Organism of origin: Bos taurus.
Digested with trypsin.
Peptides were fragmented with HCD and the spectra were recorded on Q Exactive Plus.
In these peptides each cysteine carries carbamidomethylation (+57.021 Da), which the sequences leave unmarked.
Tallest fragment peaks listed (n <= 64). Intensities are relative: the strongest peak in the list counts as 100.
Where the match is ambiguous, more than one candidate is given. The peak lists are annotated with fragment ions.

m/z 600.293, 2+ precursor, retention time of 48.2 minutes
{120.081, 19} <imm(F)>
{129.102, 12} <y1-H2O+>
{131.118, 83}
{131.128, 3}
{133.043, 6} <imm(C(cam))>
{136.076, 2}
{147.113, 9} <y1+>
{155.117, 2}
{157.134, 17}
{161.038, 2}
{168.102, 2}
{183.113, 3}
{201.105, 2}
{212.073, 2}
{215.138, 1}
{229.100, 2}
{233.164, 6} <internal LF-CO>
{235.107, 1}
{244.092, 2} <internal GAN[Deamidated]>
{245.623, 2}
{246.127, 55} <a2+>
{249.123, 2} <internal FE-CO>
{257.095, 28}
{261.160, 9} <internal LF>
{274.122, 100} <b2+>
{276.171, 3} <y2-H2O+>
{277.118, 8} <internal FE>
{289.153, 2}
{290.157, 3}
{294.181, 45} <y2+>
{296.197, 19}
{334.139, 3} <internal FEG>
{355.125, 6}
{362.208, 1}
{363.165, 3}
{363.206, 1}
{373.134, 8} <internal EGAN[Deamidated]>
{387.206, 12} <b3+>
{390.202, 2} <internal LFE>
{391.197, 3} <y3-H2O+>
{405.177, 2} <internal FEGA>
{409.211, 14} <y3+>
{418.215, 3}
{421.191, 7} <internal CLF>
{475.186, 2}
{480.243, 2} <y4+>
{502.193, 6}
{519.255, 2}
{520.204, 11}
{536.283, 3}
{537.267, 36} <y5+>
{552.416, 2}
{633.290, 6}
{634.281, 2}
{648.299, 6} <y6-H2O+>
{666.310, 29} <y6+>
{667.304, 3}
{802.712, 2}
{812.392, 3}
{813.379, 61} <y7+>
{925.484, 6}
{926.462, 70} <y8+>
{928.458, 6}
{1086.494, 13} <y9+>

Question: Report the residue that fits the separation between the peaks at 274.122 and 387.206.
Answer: Spacing 113.084 -> leucine or isoleucine (L/I), residue mass 113.084.

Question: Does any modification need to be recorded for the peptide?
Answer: Modified: yes (deamidation on N8).

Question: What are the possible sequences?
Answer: LCLFEGAN[Deamidated]FK
How sure: high

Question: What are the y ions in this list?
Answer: y1, y2, y3, y4, y5, y6, y7, y8 and y9.